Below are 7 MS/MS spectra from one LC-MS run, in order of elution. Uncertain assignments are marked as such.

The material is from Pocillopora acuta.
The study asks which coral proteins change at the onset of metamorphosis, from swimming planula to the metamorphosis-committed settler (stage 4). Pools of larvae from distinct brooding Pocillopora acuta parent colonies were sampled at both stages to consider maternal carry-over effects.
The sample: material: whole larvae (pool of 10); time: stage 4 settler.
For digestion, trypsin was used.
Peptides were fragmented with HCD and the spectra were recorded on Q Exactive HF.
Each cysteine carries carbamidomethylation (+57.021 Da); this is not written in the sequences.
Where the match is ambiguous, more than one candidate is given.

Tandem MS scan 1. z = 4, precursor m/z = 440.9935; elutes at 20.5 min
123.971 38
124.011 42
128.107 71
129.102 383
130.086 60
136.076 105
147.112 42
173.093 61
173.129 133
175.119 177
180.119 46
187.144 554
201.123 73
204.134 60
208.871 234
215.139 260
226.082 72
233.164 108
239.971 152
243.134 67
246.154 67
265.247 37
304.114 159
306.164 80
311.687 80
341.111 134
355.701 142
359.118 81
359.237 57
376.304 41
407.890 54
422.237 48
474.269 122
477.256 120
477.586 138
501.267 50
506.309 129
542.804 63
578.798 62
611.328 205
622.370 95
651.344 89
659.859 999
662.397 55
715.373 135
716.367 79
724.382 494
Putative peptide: VTIEPHRHEGVFIAR, probability 0.99
Elemental formula: C79H125N25O21; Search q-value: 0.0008; Residues whose order the peaks leave open: V1-T2, R7-E9
Fragment ions:
123.971 38 none
124.011 42 none
128.107 71 none
129.102 383 none
130.086 60 none
136.076 105 none
147.112 42 none
173.093 61 none
173.129 133 a2
175.119 177 y1
180.119 46 none
187.144 554 internal TI-CO
201.123 73 b2
204.134 60 none
208.871 234 none
215.139 260 internal TI
226.082 72 none
233.164 108 none
239.971 152 none
243.134 67 internal IE
246.154 67 y2
265.247 37 none
304.114 159 none
306.164 80 none
311.687 80 none
341.111 134 none
355.701 142 none
359.118 81 none
359.237 57 y3
376.304 41 none
407.890 54 y10^3+
422.237 48 none
474.269 122 none
477.256 120 b8-NH3^2+
477.586 138 none
501.267 50 none
506.309 129 y4
542.804 63 y9^2+
578.798 62 b10^2+
611.328 205 y10^2+
622.370 95 none
651.344 89 y11-NH3^2+
659.859 999 y11^2+
662.397 55 y6
715.373 135 y12-H2O^2+
716.367 79 none
724.382 494 y12^2+

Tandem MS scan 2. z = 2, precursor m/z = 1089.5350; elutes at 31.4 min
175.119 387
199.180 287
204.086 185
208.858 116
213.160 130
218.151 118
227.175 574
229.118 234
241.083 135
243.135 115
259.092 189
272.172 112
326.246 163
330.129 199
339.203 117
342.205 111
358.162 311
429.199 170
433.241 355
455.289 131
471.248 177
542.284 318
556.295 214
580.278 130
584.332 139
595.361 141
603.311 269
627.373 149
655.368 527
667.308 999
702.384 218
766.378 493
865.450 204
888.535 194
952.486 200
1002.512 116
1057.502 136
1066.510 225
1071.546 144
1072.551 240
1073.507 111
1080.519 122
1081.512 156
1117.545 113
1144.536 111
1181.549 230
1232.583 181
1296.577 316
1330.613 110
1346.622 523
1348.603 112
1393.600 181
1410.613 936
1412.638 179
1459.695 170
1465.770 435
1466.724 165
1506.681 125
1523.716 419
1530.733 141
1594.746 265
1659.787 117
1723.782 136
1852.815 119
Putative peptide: LLVEEAINDDNSVVSM[+15.9949]SQAK, probability 0.99
Elemental formula: C90H152N24O36S; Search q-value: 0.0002; Residues whose order the peaks leave open: S17-Q18, A19-K20
Fragment ions:
175.119 387 none
199.180 287 a2
204.086 185 none
208.858 116 none
213.160 130 internal LV
218.151 118 y2
227.175 574 b2
229.118 234 internal VE
241.083 135 internal EE-H2O
243.135 115 none
259.092 189 internal EE
272.172 112 none
326.246 163 b3
330.129 199 internal EEA
339.203 117 none
342.205 111 internal LVE
358.162 311 internal VEE
429.199 170 internal VEEA
433.241 355 y4
455.289 131 b4
471.248 177 internal LVEE
542.284 318 none
556.295 214 none
580.278 130 y5
584.332 139 b5
595.361 141 none
603.311 269 y6-CH4SO
627.373 149 a6
655.368 527 b6
667.308 999 y6
702.384 218 y7-CH4SO
766.378 493 y7
865.450 204 y8
888.535 194 none
952.486 200 y9
1002.512 116 none
1057.502 136 none
1066.510 225 y10
1071.546 144 none
1072.551 240 none
1073.507 111 none
1080.519 122 prec-H2O^2+
1081.512 156 none
1117.545 113 y11-CH4SO
1144.536 111 none
1181.549 230 y11
1232.583 181 y12-CH4SO
1296.577 316 y12
1330.613 110 none
1346.622 523 y13-CH4SO
1348.603 112 none
1393.600 181 y13-NH3
1410.613 936 y13
1412.638 179 none
1459.695 170 none
1465.770 435 none
1466.724 165 none
1506.681 125 y14-NH3
1523.716 419 y14
1530.733 141 none
1594.746 265 y15
1659.787 117 y16-CH4SO
1723.782 136 y16
1852.815 119 y17

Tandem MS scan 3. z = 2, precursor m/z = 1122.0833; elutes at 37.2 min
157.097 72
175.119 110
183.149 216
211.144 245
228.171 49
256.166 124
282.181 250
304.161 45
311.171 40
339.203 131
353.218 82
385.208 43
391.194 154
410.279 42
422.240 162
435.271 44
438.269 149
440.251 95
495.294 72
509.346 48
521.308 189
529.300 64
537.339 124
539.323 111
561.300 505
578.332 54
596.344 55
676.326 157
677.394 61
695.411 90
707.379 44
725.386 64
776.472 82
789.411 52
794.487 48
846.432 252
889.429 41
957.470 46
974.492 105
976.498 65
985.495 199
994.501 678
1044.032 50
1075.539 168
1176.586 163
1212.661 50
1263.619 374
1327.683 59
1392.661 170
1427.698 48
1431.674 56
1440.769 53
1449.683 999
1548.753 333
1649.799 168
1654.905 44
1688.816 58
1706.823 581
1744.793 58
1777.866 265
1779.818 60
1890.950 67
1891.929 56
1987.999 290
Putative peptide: GVVPLAGTVGESTTQGLDGLSER, probability 0.99
Elemental formula: C94H159N27O36; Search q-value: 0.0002; Protein: Fructose-bisphosphate aldolase (pdam_00014194, A0A3M6V532); Residues whose order the peaks leave open: G1-V2, G19-L20
Fragment ions:
157.097 72 b2
175.119 110 y1
183.149 216 internal PL-CO
211.144 245 internal PL
228.171 49 a3
256.166 124 b3
282.181 250 internal PLA
304.161 45 y2
311.171 40 none
339.203 131 internal PLAG
353.218 82 b4
385.208 43 none
391.194 154 y3
410.279 42 none
422.240 162 none
435.271 44 none
438.269 149 none
440.251 95 internal PLAGT
495.294 72 none
509.346 48 a6
521.308 189 none
529.300 64 none
537.339 124 b6
539.323 111 internal PLAGTV
561.300 505 y5
578.332 54 none
596.344 55 none
676.326 157 y6
677.394 61 b8-H2O
695.411 90 b8
707.379 44 none
725.386 64 none
776.472 82 b9-H2O
789.411 52 y7
794.487 48 none
846.432 252 y8
889.429 41 y18^2+
957.470 46 y9-NH3
974.492 105 y9
976.498 65 none
985.495 199 y20-H2O^2+
994.501 678 y20^2+
1044.032 50 y21^2+
1075.539 168 y10
1176.586 163 y11
1212.661 50 none
1263.619 374 y12
1327.683 59 none
1392.661 170 y13
1427.698 48 none
1431.674 56 y14-H2O
1440.769 53 none
1449.683 999 y14
1548.753 333 y15
1649.799 168 y16
1654.905 44 none
1688.816 58 y17-H2O
1706.823 581 y17
1744.793 58 none
1777.866 265 y18
1779.818 60 none
1890.950 67 y19
1891.929 56 none
1987.999 290 y20

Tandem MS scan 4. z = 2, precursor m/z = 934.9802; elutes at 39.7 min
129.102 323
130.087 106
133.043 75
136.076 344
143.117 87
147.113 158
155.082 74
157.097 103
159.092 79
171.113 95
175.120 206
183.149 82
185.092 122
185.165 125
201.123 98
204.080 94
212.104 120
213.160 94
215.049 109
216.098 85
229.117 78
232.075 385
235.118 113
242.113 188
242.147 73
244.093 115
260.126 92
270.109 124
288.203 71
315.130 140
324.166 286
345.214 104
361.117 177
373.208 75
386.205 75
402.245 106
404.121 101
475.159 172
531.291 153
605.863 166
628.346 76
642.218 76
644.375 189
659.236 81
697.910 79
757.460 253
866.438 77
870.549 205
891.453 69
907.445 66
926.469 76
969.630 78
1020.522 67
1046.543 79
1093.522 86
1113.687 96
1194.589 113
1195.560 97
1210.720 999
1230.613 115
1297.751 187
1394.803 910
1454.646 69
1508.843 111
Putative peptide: ACENPSPGSVILLENLR, probability 0.99
Elemental formula: C79H133N23O27S; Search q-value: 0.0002; Residues whose order the peaks leave open: A1-C2, P7-V10
Fragment ions:
129.102 323 none
130.087 106 none
133.043 75 imm. C(cam)
136.076 344 none
143.117 87 none
147.113 158 none
155.082 74 internal PG
157.097 103 internal PS-CO
159.092 79 none
171.113 95 none
175.120 206 y1
183.149 82 none
185.092 122 internal PS
185.165 125 internal VI-CO
201.123 98 none
204.080 94 a2
212.104 120 internal NP
213.160 94 internal VI
215.049 109 none
216.098 85 internal EN-CO
229.117 78 none
232.075 385 b2
235.118 113 none
242.113 188 internal SPG
242.147 73 none
244.093 115 internal EN
260.126 92 none
270.109 124 none
288.203 71 y2
315.130 140 none
324.166 286 none
345.214 104 none
361.117 177 b3
373.208 75 none
386.205 75 none
402.245 106 y3
404.121 101 none
475.159 172 b4
531.291 153 y4
605.863 166 y11^2+
628.346 76 none
642.218 76 b6-NH3
644.375 189 y5
659.236 81 b6
697.910 79 y13^2+
757.460 253 y6
866.438 77 none
870.549 205 y7
891.453 69 none
907.445 66 none
926.469 76 prec-NH3^2+
969.630 78 none
1020.522 67 none
1046.543 79 none
1093.522 86 none
1113.687 96 none
1194.589 113 none
1195.560 97 none
1210.720 999 y11
1230.613 115 none
1297.751 187 y12
1394.803 910 y13
1454.646 69 none
1508.843 111 y14

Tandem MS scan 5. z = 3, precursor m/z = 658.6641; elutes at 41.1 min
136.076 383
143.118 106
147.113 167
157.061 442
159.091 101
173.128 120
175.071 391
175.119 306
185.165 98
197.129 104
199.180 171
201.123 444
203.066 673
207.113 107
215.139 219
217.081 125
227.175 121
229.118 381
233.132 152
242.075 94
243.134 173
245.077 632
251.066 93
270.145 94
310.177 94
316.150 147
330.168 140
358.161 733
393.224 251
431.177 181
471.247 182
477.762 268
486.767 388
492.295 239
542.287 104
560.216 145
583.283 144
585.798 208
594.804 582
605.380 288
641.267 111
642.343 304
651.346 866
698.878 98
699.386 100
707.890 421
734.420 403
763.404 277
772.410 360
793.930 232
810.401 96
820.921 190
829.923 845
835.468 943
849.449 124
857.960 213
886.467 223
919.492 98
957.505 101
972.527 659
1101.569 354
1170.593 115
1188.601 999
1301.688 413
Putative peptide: SDIDEILSEHTEIVFAR, probability 0.99
Elemental formula: C86H136N22O31; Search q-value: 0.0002; Residues whose order the peaks leave open: S1-D2, F15-A16
Fragment ions:
136.076 383 none
143.118 106 none
147.113 167 none
157.061 442 none
159.091 101 none
173.128 120 internal LS-CO
175.071 391 a2
175.119 306 y1
185.165 98 none
197.129 104 none
199.180 171 internal IL-CO
201.123 444 internal LS
203.066 673 b2
207.113 107 none
215.139 219 internal EI-CO
217.081 125 internal SE
227.175 121 internal IL
229.118 381 internal DI
233.132 152 none
242.075 94 none
243.134 173 internal EI
245.077 632 internal DE
251.066 93 none
270.145 94 none
310.177 94 none
316.150 147 b3
330.168 140 internal LSE
358.161 733 internal IDE
393.224 251 y3
431.177 181 b4
471.247 182 internal IDEI
477.762 268 y8-H2O^2+
486.767 388 y8^2+
492.295 239 y4
542.287 104 y9-H2O^2+
560.216 145 b5
583.283 144 none
585.798 208 y10-H2O^2+
594.804 582 y10^2+
605.380 288 y5
641.267 111 none
642.343 304 y11-H2O^2+
651.346 866 y11^2+
698.878 98 y12-H2O^2+
699.386 100 y12-H2O^2+ iso1
707.890 421 y12^2+
734.420 403 y6
763.404 277 y13-H2O^2+
772.410 360 y13^2+
793.930 232 none
810.401 96 none
820.921 190 y14-H2O^2+
829.923 845 y14^2+
835.468 943 y7
849.449 124 none
857.960 213 none
886.467 223 y15^2+
919.492 98 none
957.505 101 none
972.527 659 y8
1101.569 354 y9
1170.593 115 y10-H2O
1188.601 999 y10
1301.688 413 y11

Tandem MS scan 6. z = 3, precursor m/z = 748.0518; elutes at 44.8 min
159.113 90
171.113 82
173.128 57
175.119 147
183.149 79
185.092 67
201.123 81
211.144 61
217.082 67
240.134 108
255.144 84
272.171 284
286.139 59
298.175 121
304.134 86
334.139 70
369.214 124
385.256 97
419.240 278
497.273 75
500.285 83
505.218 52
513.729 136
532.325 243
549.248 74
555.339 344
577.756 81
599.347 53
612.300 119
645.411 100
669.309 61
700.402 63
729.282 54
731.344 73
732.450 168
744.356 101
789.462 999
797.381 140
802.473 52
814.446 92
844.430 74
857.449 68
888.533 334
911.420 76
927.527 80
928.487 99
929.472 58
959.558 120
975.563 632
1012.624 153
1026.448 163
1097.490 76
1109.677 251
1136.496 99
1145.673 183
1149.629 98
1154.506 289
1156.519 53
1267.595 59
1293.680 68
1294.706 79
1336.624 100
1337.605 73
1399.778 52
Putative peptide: unassigned

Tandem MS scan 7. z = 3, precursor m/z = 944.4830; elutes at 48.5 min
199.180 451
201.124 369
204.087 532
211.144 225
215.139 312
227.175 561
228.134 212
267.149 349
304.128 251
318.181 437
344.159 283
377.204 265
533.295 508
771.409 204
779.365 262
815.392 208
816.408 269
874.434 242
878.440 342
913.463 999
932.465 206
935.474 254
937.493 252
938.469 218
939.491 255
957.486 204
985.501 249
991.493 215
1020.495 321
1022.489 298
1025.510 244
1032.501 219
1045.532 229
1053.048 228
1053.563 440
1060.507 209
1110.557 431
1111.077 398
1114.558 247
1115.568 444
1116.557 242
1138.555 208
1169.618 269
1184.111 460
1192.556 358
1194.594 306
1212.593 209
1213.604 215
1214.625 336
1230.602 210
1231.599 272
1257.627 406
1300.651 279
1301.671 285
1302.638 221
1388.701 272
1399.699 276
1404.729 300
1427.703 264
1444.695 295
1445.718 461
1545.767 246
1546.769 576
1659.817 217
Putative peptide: GLFFFDNSFRPVPLEQQYIGVTEK, probability 0.90
Elemental formula: C134H195N31O37; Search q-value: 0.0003; Residues whose order the peaks leave open: G1-F3, N7-R10, P11-V12, P13-L14, E15-Q16, Q17-I19, G20-V21, T22-K24
Fragment ions:
199.180 451 none
201.124 369 none
204.087 532 none
211.144 225 none
215.139 312 none
227.175 561 none
228.134 212 none
267.149 349 y5^2+
304.128 251 none
318.181 437 b3
344.159 283 none
377.204 265 y3
533.295 508 y5
771.409 204 none
779.365 262 none
815.392 208 none
816.408 269 none
874.434 242 none
878.440 342 none
913.463 999 none
932.465 206 none
935.474 254 none
937.493 252 y8
938.469 218 prec-H2O^3+
939.491 255 none
957.486 204 none
985.501 249 none
991.493 215 none
1020.495 321 none
1022.489 298 none
1025.510 244 none
1032.501 219 none
1045.532 229 none
1053.048 228 y18^2+
1053.563 440 none
1060.507 209 none
1110.557 431 y19^2+
1111.077 398 none
1114.558 247 none
1115.568 444 none
1116.557 242 none
1138.555 208 none
1169.618 269 none
1184.111 460 y20^2+
1192.556 358 none
1194.594 306 y10
1212.593 209 none
1213.604 215 none
1214.625 336 none
1230.602 210 none
1231.599 272 b10
1257.627 406 y21^2+
1300.651 279 none
1301.671 285 none
1302.638 221 none
1388.701 272 none
1399.699 276 a12
1404.729 300 y12
1427.703 264 b12
1444.695 295 none
1445.718 461 none
1545.767 246 none
1546.769 576 none
1659.817 217 none